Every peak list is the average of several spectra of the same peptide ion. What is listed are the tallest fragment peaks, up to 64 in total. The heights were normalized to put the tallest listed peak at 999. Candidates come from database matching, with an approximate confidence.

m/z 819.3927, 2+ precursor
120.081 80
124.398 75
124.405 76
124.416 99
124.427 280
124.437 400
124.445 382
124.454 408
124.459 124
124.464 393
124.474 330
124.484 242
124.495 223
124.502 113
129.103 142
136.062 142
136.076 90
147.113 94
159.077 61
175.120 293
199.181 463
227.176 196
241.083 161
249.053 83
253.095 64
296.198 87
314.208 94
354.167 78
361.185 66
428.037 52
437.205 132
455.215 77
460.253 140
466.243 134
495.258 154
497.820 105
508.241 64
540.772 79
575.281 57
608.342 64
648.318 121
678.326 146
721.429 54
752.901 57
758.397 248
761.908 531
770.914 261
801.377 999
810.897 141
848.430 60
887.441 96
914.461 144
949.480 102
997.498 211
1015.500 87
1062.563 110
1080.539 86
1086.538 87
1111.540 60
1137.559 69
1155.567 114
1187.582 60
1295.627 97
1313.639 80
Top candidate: LISAGTT[Phospho]LPEDVADR
Confidence: 0.55
Alternative assignments: LISAGT[Phospho]TLPEDVADR (0.35)
What each peak is under the best match: 175.120 [y1] | 199.181 [a2] | 227.176 [b2] | 296.198 [b3-H2O] | 314.208 [b3] | 361.185 [y3] | 455.215 [internal-LPED] | 460.253 [y4] | 575.281 [y5] | 801.377 [y7] | 914.461 [y8] | 997.498 [y9-H3PO4] | 1155.567 [y11-H3PO4] | 1313.639 [y13-H3PO4]

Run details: The sample was taken from Escherichia coli. The fragmentation method was HCD.